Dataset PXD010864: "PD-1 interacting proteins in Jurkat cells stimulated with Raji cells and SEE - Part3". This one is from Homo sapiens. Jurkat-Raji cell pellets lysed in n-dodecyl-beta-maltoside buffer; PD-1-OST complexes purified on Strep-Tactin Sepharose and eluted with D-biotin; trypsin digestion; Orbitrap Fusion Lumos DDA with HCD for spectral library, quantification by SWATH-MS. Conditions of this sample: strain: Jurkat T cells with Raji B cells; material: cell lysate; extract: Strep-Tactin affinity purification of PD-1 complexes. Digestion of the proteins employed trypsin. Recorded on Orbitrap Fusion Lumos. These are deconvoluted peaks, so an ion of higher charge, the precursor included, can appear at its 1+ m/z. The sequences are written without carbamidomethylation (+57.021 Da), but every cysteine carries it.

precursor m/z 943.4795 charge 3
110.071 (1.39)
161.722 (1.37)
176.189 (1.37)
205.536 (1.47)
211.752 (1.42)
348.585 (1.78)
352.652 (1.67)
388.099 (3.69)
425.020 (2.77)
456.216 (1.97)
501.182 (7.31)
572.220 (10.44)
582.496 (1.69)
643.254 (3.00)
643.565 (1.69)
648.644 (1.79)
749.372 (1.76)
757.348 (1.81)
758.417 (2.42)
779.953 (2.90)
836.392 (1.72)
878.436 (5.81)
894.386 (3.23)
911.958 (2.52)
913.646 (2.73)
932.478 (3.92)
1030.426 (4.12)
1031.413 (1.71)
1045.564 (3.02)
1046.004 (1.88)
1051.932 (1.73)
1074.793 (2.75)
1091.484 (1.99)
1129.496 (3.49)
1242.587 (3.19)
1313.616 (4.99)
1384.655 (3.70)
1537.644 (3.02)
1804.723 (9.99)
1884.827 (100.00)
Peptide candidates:
1. N[Deamidated]HIRTPASTKSIHANFSSGVGTTAASSK | 0.45
2. none of these | 0.55
Matched peaks:
ion	m/z
imm. H	110.071
b8+	878.436
b17++	932.478
y22-H2O++	1046.004
y14+	1313.616
y15+	1384.655